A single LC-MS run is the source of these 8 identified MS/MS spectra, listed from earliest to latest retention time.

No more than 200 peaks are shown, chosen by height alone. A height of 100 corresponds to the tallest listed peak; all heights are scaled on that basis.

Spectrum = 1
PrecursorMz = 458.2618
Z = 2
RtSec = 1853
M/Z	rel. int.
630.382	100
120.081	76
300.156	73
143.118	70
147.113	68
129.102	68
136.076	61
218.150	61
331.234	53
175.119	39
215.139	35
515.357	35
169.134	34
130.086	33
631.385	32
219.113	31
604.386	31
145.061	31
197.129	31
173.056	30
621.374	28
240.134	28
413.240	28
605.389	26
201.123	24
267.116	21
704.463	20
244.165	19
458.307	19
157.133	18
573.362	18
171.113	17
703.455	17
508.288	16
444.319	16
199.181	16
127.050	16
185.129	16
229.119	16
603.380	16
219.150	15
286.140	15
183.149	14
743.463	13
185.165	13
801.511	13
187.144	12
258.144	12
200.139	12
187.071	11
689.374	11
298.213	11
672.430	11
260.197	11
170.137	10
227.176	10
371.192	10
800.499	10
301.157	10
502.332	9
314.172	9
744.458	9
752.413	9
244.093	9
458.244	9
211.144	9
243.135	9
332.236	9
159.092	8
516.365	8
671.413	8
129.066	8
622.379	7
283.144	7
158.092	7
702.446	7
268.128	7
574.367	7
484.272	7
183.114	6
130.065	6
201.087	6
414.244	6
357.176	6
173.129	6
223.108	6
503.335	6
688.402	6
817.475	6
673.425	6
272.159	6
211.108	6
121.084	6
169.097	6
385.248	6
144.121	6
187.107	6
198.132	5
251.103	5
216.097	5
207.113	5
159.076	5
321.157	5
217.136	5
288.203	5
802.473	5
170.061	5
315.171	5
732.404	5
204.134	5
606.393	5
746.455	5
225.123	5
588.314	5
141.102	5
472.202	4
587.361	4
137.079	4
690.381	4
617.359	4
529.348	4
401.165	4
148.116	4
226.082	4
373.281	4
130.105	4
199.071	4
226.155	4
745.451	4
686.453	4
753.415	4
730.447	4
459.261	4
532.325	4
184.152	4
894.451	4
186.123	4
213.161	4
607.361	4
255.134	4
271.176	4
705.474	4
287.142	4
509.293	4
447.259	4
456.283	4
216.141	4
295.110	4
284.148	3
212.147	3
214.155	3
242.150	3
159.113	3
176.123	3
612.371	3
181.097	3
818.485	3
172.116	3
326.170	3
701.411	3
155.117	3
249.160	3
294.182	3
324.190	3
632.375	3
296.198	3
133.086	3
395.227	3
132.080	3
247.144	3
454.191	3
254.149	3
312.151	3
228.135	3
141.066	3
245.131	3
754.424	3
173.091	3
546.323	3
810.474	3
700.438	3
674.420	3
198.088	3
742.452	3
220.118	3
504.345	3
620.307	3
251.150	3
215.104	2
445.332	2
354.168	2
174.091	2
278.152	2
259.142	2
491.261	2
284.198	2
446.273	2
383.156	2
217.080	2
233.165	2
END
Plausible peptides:
1) DGLDAILAK, 99%
Monoisotopic mass: 914.5073 Da
Matched intensity: 35%
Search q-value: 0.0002
Fragment ions: 630.382 y6, 300.156 int LDA, 147.113 y1, 129.102 y1-H2O, 218.150 y2, 331.234 y3, 515.357 y5, 130.086 y1-NH3, 631.385 y6 13C, 145.061 a2, 173.056 b2, 413.240 int LDAI, 201.123 y2-NH3, 444.319 y4, 286.140 b3, 743.463 y7, 258.144 a3, 200.139 y2-H2O, 298.213 int AIL, 301.157 int LDA 13C, 332.236 y3 13C, 268.128 b3-H2O, 414.244 int LDAI 13C, 357.176 int GLDA, 472.202 b5, 401.165 b4, 148.116 y1 13C, 130.105 y1-H2O 13C, 287.142 b3 13C, 612.371 y6-H2O, 454.191 b5-H2O, 383.156 b4-H2O

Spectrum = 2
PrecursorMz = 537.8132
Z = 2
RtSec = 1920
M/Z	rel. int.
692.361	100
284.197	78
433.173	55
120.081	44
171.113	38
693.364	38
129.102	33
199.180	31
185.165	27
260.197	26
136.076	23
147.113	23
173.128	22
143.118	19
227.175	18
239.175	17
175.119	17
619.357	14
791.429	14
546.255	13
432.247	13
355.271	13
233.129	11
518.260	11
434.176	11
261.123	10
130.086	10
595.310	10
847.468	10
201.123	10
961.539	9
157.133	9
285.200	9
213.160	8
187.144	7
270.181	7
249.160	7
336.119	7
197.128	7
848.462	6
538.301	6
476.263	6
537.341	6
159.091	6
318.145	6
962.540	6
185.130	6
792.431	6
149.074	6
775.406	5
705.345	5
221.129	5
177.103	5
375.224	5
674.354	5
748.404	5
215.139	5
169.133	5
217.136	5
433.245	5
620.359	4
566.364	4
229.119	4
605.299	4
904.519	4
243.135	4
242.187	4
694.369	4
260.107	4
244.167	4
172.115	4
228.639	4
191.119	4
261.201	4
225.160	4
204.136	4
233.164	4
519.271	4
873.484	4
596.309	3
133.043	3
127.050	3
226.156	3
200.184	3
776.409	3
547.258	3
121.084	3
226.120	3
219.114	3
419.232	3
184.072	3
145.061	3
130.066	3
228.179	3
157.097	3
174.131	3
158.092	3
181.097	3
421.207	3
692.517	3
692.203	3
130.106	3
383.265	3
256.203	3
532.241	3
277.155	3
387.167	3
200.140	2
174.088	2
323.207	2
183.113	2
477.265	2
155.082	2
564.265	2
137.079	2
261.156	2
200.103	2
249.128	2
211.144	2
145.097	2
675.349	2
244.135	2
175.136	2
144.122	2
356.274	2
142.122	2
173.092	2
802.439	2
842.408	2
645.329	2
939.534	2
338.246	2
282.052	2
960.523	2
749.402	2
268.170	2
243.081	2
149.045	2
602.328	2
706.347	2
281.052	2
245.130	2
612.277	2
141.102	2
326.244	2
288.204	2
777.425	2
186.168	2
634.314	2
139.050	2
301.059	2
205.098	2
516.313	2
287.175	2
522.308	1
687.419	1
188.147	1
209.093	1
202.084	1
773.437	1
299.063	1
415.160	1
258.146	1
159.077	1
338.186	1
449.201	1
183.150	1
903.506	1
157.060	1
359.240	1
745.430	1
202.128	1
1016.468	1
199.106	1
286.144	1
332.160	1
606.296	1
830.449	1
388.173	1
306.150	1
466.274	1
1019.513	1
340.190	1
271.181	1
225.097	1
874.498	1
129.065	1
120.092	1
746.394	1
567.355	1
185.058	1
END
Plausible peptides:
1) LGLVPYGDIK, 99%
Monoisotopic mass: 1073.6121 Da
Matched intensity: 50%
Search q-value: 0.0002
Fragment ions: 692.361 y6, 284.197 b3, 433.173 int PYGD, 171.113 b2, 693.364 y6 13C, 129.102 y1-H2O, 260.197 y2, 136.076 imm(Y), 147.113 y1, 143.118 a2, 791.429 y7, 546.255 int PYGDI, 432.247 y4, 355.271 a4, 434.176 int PYGD 13C, 130.086 y1-NH3, 595.310 y5, 961.539 y9, 285.200 b3 13C, 270.181 int GLV, 336.119 int YGD, 318.145 int PYG, 962.540 y9 13C, 792.431 y7 13C, 375.224 y3, 674.354 y6-H2O, 904.519 y8, 242.187 y2-H2O, 694.369 y6 13C2, 172.115 b2 13C, 261.201 y2 13C, 596.309 y5 13C, 547.258 int PYGDI 13C, 130.106 y1-H2O 13C, 383.265 b4, 256.203 a3, 137.079 imm(Y) 13C, 144.122 a2 13C, 356.274 a4 13C, 449.201 int YGDI

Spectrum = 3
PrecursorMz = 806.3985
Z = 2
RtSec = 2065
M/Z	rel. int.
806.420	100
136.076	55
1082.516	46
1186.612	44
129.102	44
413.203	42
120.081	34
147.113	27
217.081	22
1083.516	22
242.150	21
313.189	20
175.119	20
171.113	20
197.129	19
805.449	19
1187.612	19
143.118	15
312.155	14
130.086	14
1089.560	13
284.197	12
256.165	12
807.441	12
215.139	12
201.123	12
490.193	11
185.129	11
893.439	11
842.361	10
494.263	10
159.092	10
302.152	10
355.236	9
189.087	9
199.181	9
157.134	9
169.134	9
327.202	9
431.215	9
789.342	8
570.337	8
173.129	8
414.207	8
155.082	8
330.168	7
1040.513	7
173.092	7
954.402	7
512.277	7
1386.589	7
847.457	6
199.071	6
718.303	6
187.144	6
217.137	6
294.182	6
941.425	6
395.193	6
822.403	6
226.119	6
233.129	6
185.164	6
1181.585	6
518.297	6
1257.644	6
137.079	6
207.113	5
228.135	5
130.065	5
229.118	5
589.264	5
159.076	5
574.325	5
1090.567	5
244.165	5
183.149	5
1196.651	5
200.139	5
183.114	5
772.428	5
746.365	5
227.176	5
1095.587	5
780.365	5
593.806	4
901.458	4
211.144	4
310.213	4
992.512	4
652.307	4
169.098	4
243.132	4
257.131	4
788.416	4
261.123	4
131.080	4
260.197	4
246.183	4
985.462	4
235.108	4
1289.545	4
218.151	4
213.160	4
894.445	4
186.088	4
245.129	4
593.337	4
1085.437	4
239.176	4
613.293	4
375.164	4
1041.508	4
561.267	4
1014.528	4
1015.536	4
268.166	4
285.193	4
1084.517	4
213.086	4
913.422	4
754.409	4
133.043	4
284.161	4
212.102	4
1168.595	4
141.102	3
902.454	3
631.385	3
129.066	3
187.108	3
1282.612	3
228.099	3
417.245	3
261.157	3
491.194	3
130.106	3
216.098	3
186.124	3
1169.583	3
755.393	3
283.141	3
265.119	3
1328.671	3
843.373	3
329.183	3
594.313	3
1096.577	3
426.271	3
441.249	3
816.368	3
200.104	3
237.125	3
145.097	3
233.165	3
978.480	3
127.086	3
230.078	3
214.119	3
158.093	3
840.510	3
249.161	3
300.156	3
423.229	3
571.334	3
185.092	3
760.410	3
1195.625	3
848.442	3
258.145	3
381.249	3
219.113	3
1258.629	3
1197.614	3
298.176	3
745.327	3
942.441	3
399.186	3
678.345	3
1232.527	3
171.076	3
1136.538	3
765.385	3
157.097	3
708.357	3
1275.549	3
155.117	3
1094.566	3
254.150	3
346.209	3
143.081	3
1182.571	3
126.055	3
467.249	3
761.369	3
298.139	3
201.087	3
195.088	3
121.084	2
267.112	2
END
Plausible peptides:
1) DTLTVPYNDVEAFK, 99%
Monoisotopic mass: 1610.7828 Da
Matched intensity: 31%
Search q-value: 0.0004
Fragment ions: 136.076 imm(Y), 1082.516 y9, 129.102 y1-H2O, 413.203 b4-H2O, 120.081 imm(F), 147.113 y1, 217.081 b2, 1083.516 y9 13C, 312.155 b3-H2O, 130.086 y1-NH3, 490.193 int PYND, 494.263 y4, 189.087 a2, 431.215 b4, 414.207 b4-H2O 13C, 330.168 b3, 512.277 b5-H2O, 199.071 b2-H2O, 718.303 int PYNDVE, 294.182 y2, 822.403 y7, 1181.585 y10, 137.079 imm(Y) 13C, 589.264 int PYNDV, 985.462 y8, 593.337 y5, 1084.517 y9 13C2, 491.194 int PYND 13C, 130.106 y1-H2O 13C, 300.156 int VEA, 298.176 int TVP, 708.357 y6, 121.084 imm(F) 13C

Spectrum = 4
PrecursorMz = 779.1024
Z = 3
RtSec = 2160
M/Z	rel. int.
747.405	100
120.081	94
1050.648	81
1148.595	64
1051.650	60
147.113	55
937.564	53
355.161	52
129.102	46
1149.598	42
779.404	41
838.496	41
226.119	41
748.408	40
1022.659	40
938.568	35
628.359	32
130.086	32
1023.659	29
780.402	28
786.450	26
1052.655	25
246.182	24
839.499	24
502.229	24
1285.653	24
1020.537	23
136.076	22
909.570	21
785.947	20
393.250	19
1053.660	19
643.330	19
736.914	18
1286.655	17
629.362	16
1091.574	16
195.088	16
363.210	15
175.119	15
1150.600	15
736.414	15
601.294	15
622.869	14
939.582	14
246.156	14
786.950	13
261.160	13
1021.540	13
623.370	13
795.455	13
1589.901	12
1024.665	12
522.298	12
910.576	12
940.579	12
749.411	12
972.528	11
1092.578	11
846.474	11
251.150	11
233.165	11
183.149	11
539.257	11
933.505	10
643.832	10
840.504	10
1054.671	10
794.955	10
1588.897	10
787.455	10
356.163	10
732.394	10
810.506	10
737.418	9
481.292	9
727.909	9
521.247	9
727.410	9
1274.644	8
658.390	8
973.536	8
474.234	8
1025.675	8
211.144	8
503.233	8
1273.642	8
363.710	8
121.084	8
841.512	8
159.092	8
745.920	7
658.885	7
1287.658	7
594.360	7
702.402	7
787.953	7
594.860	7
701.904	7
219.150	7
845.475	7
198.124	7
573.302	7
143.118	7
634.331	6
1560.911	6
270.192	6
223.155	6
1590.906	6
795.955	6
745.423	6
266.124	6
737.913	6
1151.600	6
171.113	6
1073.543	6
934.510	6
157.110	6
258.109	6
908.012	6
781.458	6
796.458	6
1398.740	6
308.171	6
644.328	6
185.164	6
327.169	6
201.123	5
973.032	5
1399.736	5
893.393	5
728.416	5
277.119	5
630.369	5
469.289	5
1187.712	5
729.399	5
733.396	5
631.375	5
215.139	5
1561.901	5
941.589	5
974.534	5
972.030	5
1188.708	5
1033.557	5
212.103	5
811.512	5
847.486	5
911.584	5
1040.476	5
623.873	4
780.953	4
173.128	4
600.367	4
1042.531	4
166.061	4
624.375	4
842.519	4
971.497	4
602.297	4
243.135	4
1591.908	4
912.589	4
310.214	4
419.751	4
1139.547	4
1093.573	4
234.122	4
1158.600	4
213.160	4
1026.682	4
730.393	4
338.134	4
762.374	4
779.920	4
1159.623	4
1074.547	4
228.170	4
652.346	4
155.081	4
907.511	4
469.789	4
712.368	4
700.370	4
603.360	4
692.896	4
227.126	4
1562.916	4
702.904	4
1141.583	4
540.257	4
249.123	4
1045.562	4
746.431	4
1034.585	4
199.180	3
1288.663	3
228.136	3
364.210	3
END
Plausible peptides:
1) RLPNFPIVLHGASSVPQEFVK, 99%
Monoisotopic mass: 2334.2848 Da
Matched intensity: 80%
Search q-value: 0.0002
Fragment ions: 747.405 y6, 120.081 imm(F), 1050.648 b9, 1148.595 y11, 1051.650 b9 13C, 147.113 y1, 937.564 b8, 355.161 int PQE, 129.102 y1-H2O, 1149.598 y11 13C, 838.496 b7, 226.119 int PQ, 748.408 y6 13C, 1022.659 a9, 938.568 b8 13C, 628.359 b5, 130.086 y1-NH3, 1023.659 a9 13C, 786.450 b15-H2O 2+ 13C, 1052.655 b9 13C2, 246.182 y2, 839.499 b7 13C, 502.229 int PQEF, 1285.653 y12, 1020.537 y9, 909.570 a8, 785.947 b15-H2O 2+, 393.250 y3, 1053.660 b9 13C3, 643.330 y12 2+, 736.914 b14-NH3 2+, 1286.655 y12 13C, 629.362 b5 13C, 1091.574 y10, 195.088 int HG, 363.210 b6 2+, 175.119 b3-H2O 2+, 1150.600 y11 13C2, 736.414 b14-H2O 2+, 622.869 b11 2+, 786.950 b15-H2O 2+ 13C2, 1021.540 y9 13C, 623.370 b11 2+ 13C, 795.455 b15 2+ 13C, 1589.901 b15 13C, 1024.665 a9 13C2, 522.298 y4, 910.576 a8 13C, 749.411 y6 13C2, 972.528 b18 2+ 13C, 1092.578 y10 13C, 846.474 y7, 251.150 int LH, 183.149 int LP-CO, 933.505 y8, 643.832 y12 2+ 13C, 840.504 b7 13C2, 794.955 b15 2+, 1588.897 b15, 787.455 b15-H2O 2+ 13C3, 356.163 int PQE 13C, 810.506 a7, 737.418 b14-NH3 2+ 13C, 481.292 b4, 658.390 b12 2+, 973.536 b18 2+ 13C3, 1025.675 a9 13C3, 211.144 int LP, 503.233 int PQEF 13C, 363.710 b6 2+ 13C, 121.084 imm(F) 13C, 841.512 b7 13C3, 745.920 b14 2+ 13C, 1287.658 y12 13C2, 594.360 b10 2+, 702.402 b13 2+ 13C, 594.860 b10 2+ 13C, 701.904 b13 2+, 845.475 y16-H2O 2+, 198.124 int PQ-CO, 634.331 y12-H2O 2+, 1560.911 a15, 270.192 b2, 223.155 int LH-CO, 1590.906 b15 13C2, 795.955 b15 2+ 13C2, 745.423 b14 2+, 266.124 int HGA, 737.913 b14-NH3 2+ 13C2, 1151.600 y11 13C3, 934.510 y8 13C, 258.109 int QE, 908.012 b17 2+ 13C, 796.458 b15 2+ 13C3, 1398.740 y13, 308.171 int LHG, 644.328 y12 2+ 13C2, 185.164 int IV-CO, 973.032 b18 2+ 13C2, 1399.736 y13 13C, 277.119 int EF, 630.369 b5 13C2, 469.289 b8 2+, 1187.712 b10, 729.399 y6-H2O, 1561.901 a15 13C, 972.030 b18 2+, 1188.708 b10 13C, 1033.557 y19 2+, 212.103 int PN, 811.512 a7 13C, 911.584 a8 13C2, 623.873 b11 2+ 13C2, 600.367 a5, 624.375 b11 2+ 13C3, 1591.908 b15 13C3, 912.589 a8 13C3, 310.214 int PIV, 419.751 b7 2+, 1093.573 y10 13C2, 213.160 int IV, 228.170 y2-H2O, 907.511 b17 2+, 469.789 b8 2+ 13C, 692.896 b13-H2O 2+, 1562.916 a15 13C2, 702.904 b13 2+ 13C2, 249.123 int EF-CO, 1045.562 b19 2+, 1288.663 y12 13C3, 364.210 b6 2+ 13C2

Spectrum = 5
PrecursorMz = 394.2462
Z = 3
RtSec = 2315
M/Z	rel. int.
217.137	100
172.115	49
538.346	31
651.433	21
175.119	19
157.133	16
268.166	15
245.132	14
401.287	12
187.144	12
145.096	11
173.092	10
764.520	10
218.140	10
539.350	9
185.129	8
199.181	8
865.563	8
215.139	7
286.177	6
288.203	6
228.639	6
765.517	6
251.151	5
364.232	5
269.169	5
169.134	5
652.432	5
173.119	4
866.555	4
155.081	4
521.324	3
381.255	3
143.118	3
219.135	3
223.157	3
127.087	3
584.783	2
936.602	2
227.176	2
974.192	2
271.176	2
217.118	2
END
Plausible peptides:
1) MLATLIHLLR, 99%
Monoisotopic mass: 1179.7162 Da
Matched intensity: 81%
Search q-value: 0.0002
Fragment ions: 217.137 a2, 538.346 y4, 651.433 y5, 175.119 y1, 157.133 int LA-CO, 268.166 int LAT-H2O, 245.132 b2, 401.287 y3, 187.144 int TL-CO, 145.096 int AT-CO, 173.092 int AT, 764.520 y6, 218.140 a2 13C, 539.350 y4 13C, 185.129 int LA, 199.181 int LI-CO, 865.563 y7, 215.139 int TL, 286.177 int LAT, 288.203 y2, 765.517 y6 13C, 251.151 int IH, 364.232 int LIH, 269.169 int LAT-H2O 13C, 652.432 y5 13C, 155.081 int AT-H2O, 521.324 y4-NH3, 223.157 int IH-CO, 936.602 y8, 227.176 int LI, 271.176 y2-NH3

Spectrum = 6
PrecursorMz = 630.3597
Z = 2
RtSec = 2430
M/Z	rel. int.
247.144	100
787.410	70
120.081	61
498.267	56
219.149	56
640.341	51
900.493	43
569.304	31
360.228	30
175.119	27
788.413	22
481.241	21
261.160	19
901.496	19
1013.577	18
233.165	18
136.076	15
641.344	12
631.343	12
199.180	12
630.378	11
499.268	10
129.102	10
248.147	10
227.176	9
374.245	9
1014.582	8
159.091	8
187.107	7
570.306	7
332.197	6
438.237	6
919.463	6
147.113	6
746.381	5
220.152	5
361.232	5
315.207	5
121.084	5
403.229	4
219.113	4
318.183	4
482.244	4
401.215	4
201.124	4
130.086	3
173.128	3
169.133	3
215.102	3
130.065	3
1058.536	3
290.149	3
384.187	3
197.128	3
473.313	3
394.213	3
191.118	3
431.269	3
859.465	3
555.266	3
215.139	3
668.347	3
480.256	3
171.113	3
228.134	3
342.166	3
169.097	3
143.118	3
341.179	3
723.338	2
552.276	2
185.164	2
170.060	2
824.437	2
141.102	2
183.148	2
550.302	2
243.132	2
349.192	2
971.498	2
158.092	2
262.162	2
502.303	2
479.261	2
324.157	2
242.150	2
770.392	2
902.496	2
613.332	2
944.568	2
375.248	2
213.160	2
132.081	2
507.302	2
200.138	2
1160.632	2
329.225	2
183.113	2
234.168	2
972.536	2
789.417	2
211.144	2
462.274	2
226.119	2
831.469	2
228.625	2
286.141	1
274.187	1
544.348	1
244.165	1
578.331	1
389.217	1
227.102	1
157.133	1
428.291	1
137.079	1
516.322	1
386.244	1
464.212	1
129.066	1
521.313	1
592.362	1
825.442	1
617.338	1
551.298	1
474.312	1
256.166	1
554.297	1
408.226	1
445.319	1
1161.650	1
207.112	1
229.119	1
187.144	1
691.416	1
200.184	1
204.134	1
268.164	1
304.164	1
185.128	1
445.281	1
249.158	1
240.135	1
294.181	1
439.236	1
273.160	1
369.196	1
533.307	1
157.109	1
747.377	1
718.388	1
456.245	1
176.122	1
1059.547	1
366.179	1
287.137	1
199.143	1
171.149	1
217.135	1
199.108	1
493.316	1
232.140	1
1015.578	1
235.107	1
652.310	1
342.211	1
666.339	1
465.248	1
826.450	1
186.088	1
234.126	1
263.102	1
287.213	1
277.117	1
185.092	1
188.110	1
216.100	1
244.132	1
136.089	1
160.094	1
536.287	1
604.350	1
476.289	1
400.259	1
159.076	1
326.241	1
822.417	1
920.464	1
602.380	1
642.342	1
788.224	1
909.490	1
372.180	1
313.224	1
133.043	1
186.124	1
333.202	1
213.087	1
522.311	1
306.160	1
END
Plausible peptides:
1) VFILFAAPPER, 99%
Monoisotopic mass: 1258.7074 Da
Matched intensity: 74%
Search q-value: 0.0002
Fragment ions: 247.144 b2, 787.410 y7, 120.081 imm(F), 498.267 y4, 219.149 a2, 640.341 y6, 900.493 y8, 569.304 y5, 360.228 b3, 175.119 y1, 788.413 y7 13C, 481.241 y4-NH3, 261.160 int FI, 901.496 y8 13C, 1013.577 y9, 233.165 int FI-CO, 641.344 y6 13C, 199.180 int IL-CO, 499.268 y4 13C, 248.147 b2 13C, 227.176 int IL, 374.245 int FIL, 1014.582 y9 13C, 570.306 y5 13C, 332.197 int LFA, 220.152 a2 13C, 361.232 b3 13C, 121.084 imm(F) 13C, 219.113 int FA, 482.244 y4-NH3 13C, 401.215 y3, 290.149 int FAA, 384.187 y3-NH3, 473.313 b4, 191.118 int FA-CO, 480.256 y4-H2O, 169.097 int AP, 552.276 y5-NH3, 141.102 int AP-CO, 158.092 y1-NH3, 262.162 int FI 13C, 324.157 int PPE, 902.496 y8 13C2, 375.248 int FIL 13C, 234.168 int FI-CO 13C, 789.417 y7 13C2, 227.102 int PE, 521.313 int FILF, 551.298 y5-H2O, 445.319 a4, 691.416 b6, 200.184 int IL-CO 13C, 304.164 y2, 445.281 int ILFA, 240.135 int AAP, 157.109 y1-H2O, 176.122 y1 13C, 287.137 y2-NH3, 199.108 int PE-CO, 1015.578 y9 13C2, 642.342 y6 13C2, 333.202 int LFA 13C

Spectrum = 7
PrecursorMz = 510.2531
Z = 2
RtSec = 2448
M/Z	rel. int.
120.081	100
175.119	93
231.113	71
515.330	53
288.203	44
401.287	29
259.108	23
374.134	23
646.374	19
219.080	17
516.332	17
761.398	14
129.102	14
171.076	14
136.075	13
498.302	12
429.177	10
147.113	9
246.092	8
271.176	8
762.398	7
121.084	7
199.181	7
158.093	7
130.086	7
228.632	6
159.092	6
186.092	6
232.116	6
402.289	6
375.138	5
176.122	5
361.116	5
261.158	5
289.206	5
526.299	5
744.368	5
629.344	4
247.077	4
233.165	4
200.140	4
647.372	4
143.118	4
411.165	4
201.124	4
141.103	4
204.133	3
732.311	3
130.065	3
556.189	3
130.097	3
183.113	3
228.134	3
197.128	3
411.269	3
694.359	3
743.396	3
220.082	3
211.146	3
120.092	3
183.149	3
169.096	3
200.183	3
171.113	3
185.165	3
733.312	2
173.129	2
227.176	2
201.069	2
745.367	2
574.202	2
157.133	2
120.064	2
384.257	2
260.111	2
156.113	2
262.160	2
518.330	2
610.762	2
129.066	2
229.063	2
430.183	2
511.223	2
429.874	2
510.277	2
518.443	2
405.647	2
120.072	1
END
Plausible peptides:
1) [Gln->pyro-Glu]-QFDMNLIR, 99%
Monoisotopic mass: 1018.4906 Da
Matched intensity: 76%
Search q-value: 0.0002
Fragment ions: 120.081 imm(F), 175.119 y1, 231.113 a2, 515.330 y4, 288.203 y2, 401.287 y3, 259.108 b2, 374.134 b3, 646.374 y5, 219.080 int DM-CO, 516.332 y4 13C, 761.398 y6, 498.302 y4-NH3, 246.092 int MN, 271.176 y2-NH3, 762.398 y6 13C, 121.084 imm(F) 13C, 199.181 int LI-CO, 158.093 y1-NH3, 232.116 a2 13C, 402.289 y3 13C, 375.138 b3 13C, 176.122 y1 13C, 361.116 int DMN, 289.206 y2 13C, 744.368 y6-NH3, 629.344 y5-NH3, 247.077 int DM, 200.140 int NL-CO, 647.372 y5 13C, 228.134 int NL, 220.082 int DM-CO 13C, 200.183 int LI-CO 13C, 227.176 int LI, 745.367 y6-NH3 13C, 384.257 y3-NH3, 260.111 b2 13C

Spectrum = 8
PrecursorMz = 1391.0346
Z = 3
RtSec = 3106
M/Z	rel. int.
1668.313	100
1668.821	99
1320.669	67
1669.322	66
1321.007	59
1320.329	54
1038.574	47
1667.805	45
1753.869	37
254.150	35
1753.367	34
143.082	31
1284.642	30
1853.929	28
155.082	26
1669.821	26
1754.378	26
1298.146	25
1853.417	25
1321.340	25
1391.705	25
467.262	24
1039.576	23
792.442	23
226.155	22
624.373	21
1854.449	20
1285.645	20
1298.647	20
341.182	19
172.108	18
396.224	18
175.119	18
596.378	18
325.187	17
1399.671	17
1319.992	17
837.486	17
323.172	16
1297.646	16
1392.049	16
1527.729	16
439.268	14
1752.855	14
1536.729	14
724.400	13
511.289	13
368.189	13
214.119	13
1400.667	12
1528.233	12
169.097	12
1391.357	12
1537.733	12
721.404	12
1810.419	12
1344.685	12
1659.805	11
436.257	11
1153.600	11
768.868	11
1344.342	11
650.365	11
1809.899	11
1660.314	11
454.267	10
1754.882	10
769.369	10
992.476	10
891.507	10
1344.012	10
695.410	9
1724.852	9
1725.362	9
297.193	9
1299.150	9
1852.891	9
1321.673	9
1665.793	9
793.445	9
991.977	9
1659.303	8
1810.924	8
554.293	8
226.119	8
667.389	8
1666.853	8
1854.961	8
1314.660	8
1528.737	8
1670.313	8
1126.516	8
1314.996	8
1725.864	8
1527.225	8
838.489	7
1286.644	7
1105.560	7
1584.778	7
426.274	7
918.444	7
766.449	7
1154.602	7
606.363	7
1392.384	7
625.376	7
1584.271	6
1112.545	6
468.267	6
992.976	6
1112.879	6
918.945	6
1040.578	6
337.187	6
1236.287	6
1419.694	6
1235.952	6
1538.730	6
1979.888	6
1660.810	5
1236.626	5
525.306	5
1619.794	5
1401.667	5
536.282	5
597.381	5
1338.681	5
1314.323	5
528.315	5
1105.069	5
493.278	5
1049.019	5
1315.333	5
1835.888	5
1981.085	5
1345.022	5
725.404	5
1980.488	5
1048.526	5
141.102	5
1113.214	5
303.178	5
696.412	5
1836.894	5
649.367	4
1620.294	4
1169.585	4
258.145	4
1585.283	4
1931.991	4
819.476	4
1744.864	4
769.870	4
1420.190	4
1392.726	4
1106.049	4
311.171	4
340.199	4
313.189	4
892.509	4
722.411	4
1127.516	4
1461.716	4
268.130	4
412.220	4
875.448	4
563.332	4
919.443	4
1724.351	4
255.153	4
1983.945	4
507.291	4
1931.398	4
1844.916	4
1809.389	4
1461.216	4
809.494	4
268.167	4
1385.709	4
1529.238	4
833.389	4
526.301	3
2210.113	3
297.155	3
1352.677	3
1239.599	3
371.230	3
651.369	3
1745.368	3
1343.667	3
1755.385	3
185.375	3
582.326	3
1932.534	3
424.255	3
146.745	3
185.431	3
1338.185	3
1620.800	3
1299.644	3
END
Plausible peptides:
1) AAAPGVSLGLPAISEQDRNDIIFGIEHDMDFVAASFIQR, 99%
Monoisotopic mass: 4170.0844 Da
Matched intensity: 67%
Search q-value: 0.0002
Fragment ions: 1668.313 y29 2+ 13C, 1668.821 y29 2+ 13C2, 1320.669 y36 3+ 13C2, 1669.322 y29 2+ 13C3, 1321.007 y36 3+ 13C3, 1320.329 y36 3+ 13C, 1038.574 y9, 1667.805 y29 2+, 1753.869 y31 2+ 13C2, 254.150 int PGV, 1753.367 y31 2+ 13C, 143.082 b2, 1284.642 y11, 155.082 int PG, 1754.378 y31 2+ 13C3, 1298.146 y22 2+ 13C, 467.262 b6, 1039.576 y9 13C, 792.442 y7, 1285.645 y11 13C, 1298.647 y22 2+ 13C2, 341.182 int PGVS, 175.119 y1, 325.187 int APGV, 1399.671 y12, 1319.992 y36 3+, 837.486 b10, 1297.646 y22 2+, 1527.729 y26 2+ 13C, 439.268 a6, 1752.855 y31 2+, 1536.729 y13, 724.400 b9, 511.289 int PGVSLG, 368.189 b5, 214.119 b3, 1400.667 y12 13C, 1528.233 y26 2+ 13C2, 169.097 int AP, 1537.733 y13 13C, 721.404 y6, 1659.805 y29-NH3 2+ 13C, 1153.600 y10, 768.868 y13 2+, 650.365 y5, 1660.314 y29-NH3 2+ 13C2, 454.267 int PGVSL, 769.369 y13 2+ 13C, 992.476 y17 2+ 13C, 891.507 y8, 1724.852 y30 2+ 13C, 1725.362 y30 2+ 13C2, 1299.150 y22 2+ 13C3, 793.445 y7 13C, 991.977 y17 2+, 1659.303 y29-NH3 2+, 554.293 b7, 226.119 int APG, 1528.737 y26 2+ 13C3, 1725.864 y30 2+ 13C3, 1527.225 y26 2+, 838.489 b10 13C, 1286.644 y11 13C2, 918.444 y16 2+, 1154.602 y10 13C, 468.267 b6 13C, 992.976 y17 2+ 13C2, 918.945 y16 2+ 13C, 1040.578 y9 13C2, 1538.730 y13 13C2, 1660.810 y29-NH3 2+ 13C3, 1401.667 y12 13C2, 536.282 b7-H2O, 1105.069 y19 2+, 1049.019 y18 2+ 13C, 1835.888 y16, 725.404 b9 13C, 1048.526 y18 2+, 141.102 int AP-CO, 303.178 y2, 1836.894 y16 13C, 649.367 b8-H2O, 258.145 int SLG, 819.476 b10-H2O, 769.870 y13 2+ 13C2, 311.171 b4, 340.199 a5, 892.509 y8 13C, 722.411 y6 13C, 563.332 y4, 919.443 y16 2+ 13C2, 1724.351 y30 2+, 255.153 int PGV 13C, 809.494 a10, 268.167 int GLP, 833.389 y14 2+, 526.301 a7, 297.155 int AAPG, 371.230 int SLGL, 651.369 y5 13C

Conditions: Protease for the digest: trypsin. The fragmentation method was HCD, and the measurements were made on Q Exactive HF.